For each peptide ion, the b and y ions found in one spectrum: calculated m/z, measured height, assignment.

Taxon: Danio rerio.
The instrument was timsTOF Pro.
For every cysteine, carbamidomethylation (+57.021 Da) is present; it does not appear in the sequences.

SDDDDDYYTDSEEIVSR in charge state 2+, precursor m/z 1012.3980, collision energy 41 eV
1. [262.151]=43 = y2+
2. [318.093]=72 = b3+
3. [361.219]=66 = y3+
4. [433.120]=39 = b4+
5. [474.303]=27 = y4+
6. [548.147]=32 = b5+
7. [603.346]=67 = y5+
8. [663.174]=100 = b6+
9. [732.389]=35 = y6+
10. [819.421]=44 = y7+
11. [826.237]=40 = b7+
12. [934.448]=28 = y8+
13. [989.301]=41 = b8+
14. [1035.495]=33 = y9+
15. [1090.348]=33 = b9+
16. [1198.559]=44 = y10+
17. [1205.375]=24 = b10+
18. [1361.622]=24 = y11+
19. [1476.649]=8 = y12+
20. [1663.577]=17 = b14+

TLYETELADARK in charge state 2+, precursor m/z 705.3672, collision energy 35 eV
1. [215.139]=50 = b2+
2. [303.214]=11 = y2+
3. [374.251]=16 = y3+
4. [378.202]=30 = b3+
5. [489.278]=25 = y4+
6. [507.245]=27 = b4+
7. [560.315]=91 = y5+
8. [608.293]=17 = b5+
9. [673.399]=84 = y6+
10. [737.335]=5 = b6+
11. [802.442]=64 = y7+
12. [850.419]=5 = b7+
13. [903.489]=100 = y8+
14. [1032.532]=19 = y9+
15. [1195.595]=5 = y10+

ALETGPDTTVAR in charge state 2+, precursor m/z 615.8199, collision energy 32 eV
1. [246.156]=16 = y2+
2. [314.171]=15 = b3+
3. [345.224]=26 = y3+
4. [415.219]=18 = b4+
5. [446.272]=34 = y4+
6. [472.240]=17 = b5+
7. [547.320]=29 = y5+
8. [662.347]=33 = y6+
9. [684.320]=12 = b7+
10. [759.400]=48 = y7+
11. [785.368]=9 = b8+
12. [816.421]=100 = y8+
13. [917.469]=38 = y9+
14. [1046.511]=12 = y10+
15. [1056.521]=8 = b11+
16. [1159.595]=5 = y11+

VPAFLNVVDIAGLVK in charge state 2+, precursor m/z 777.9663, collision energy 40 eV
1. [268.166]=100 = b3+
2. [359.265]=50 = y3+
3. [415.234]=80 = b4+
4. [416.287]=54 = y4+
5. [487.324]=80 = y5+
6. [528.318]=41 = b5+
7. [600.408]=57 = y6+
8. [642.361]=88 = b6+
9. [715.435]=45 = y7+
10. [741.429]=45 = b7+
11. [814.503]=59 = y8+
12. [840.498]=41 = b8+
13. [913.572]=62 = y9+
14. [955.525]=54 = b9+
15. [1027.615]=66 = y10+
16. [1140.699]=18 = y11+
17. [1287.767]=59 = y12+

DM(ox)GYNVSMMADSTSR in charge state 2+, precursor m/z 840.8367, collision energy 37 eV
1. [263.070]=90 = b2+
2. [320.091]=90 = b3+
3. [450.231]=78 = y4+
4. [483.154]=47 = b4+
5. [565.258]=85 = y5+
6. [597.197]=15 = b5+
7. [636.295]=100 = y6+
8. [696.266]=77 = b6+
9. [767.335]=38 = y7+
10. [783.298]=50 = b7+
11. [898.376]=38 = y8+
12. [914.338]=65 = b8+
13. [985.408]=60 = y9+
14. [1084.476]=47 = y10+
15. [1116.416]=73 = b10+
16. [1231.443]=43 = b11+

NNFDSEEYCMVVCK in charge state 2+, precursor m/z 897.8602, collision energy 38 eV
1. [307.143]=53 = y2+
2. [376.162]=47 = b3+
3. [406.212]=69 = y3+
4. [491.188]=14 = b4+
5. [578.221]=32 = b5+
6. [636.321]=33 = y5+
7. [796.351]=35 = y6+
8. [836.306]=12 = b7+
9. [959.415]=100 = y7+
10. [1088.457]=38 = y8+
11. [1419.559]=41 = y11+
12. [1488.577]=23 = b12+